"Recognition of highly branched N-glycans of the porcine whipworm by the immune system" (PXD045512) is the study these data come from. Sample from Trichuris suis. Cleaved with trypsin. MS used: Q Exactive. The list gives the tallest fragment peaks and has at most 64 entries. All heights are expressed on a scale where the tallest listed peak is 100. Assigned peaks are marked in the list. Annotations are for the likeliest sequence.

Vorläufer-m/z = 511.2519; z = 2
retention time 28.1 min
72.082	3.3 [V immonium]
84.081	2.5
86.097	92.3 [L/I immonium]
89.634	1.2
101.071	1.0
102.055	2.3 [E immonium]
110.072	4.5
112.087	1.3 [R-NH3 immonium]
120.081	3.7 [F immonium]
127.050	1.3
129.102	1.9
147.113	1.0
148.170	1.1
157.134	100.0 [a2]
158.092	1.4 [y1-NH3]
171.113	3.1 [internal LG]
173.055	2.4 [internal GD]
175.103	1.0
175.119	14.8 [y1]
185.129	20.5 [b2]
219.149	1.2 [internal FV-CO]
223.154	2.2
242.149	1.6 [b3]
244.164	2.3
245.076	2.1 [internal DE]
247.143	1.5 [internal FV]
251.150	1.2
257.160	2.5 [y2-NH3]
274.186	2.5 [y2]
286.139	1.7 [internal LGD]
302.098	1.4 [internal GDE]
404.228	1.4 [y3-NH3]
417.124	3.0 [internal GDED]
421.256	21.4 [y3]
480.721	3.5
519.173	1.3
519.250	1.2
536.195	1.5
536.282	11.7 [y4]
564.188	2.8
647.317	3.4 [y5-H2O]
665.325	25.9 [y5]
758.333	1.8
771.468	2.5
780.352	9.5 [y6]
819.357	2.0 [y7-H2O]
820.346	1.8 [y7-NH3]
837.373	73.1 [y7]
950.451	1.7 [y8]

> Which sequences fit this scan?
ALGDEDFVR
Reliability: secure
Runners-up: -